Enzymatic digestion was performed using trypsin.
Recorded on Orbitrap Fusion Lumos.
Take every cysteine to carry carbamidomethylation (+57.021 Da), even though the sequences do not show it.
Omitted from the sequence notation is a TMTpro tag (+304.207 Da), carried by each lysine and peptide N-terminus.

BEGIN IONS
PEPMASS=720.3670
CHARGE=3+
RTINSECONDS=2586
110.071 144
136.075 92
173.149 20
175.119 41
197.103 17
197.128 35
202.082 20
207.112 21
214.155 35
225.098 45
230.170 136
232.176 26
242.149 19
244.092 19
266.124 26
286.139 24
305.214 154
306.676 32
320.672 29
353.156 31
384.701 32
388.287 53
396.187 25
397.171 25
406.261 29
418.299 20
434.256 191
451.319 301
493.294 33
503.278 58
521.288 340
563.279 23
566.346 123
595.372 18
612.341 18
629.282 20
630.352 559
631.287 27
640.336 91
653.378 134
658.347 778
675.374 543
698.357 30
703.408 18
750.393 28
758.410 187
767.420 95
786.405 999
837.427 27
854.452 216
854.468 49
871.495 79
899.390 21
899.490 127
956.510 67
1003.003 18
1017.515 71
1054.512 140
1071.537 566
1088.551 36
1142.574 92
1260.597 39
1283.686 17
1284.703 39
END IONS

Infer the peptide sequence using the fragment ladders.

The precursor ion (m/z 720.3670, charge 3+) has a neutral mass of 2158.079 Da.

y series | from C-terminus | start H2O + H+ (19.018):
y1 451.319: +432.301 = K(+304.21)
y2 566.346: +115.027 = D
y3 653.378: +87.032 = S
y4 767.420: +114.042 = N
y5 854.452: +87.032 = S
y6 1017.515: +163.063 = Y
y7 1088.551: +71.036 = A
y9 1260.597: +172.046 = a gap that may be D + G (this step gives no order)
Interval from the last y ion to the full peptide (MH+): 898.49 = an unassigned stretch

From the N-terminus, the b series, with one proton (1.007) as its origin:
b1 434.256: +433.249 = E with the terminal +304.21
b2 521.288: +87.032 = S
b3 658.347: +137.059 = H
b4 786.405: +128.058 = Q
b5 899.490: +113.085 = L/I
b6 956.510: +57.020 = G
b7 1071.537: +115.027 = D
b8 1142.574: +71.037 = A

Calculated mass 2158.079 Da; matched peptide ESHQIGDAYSNSDK. The ladders do not distinguish L from I.

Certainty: 0.99
Fragment annotation:
786.405	b4
658.347	b3
1071.537	b7
630.352	a3
521.288	b2
451.319	y1
854.452	y5
434.256	b1
758.410	a4
305.214	whole tag
110.071	immonium H
1054.512	b7-NH3
653.378	y3
899.490	b5
566.346	y2
767.420	y4
1142.574	b8
136.075	immonium Y
640.336	b3-H2O
871.495	a5
1017.515	y6
956.510	b6
503.278	b2-H2O
225.098	int SH
1260.597	y9
1088.551	y7
214.155	int QI-CO
493.294	a2
384.701	b4-H2O^2+
353.156	int SHQ
320.672	b3-H2O^2+
406.261	a1
750.393	y4-NH3
837.427	y5-NH3
266.124	int HQ
286.139	int IGD
563.279	b8-NH3^2+
202.082	int SN
242.149	int QI
244.092	int GDA
197.103	int SH-CO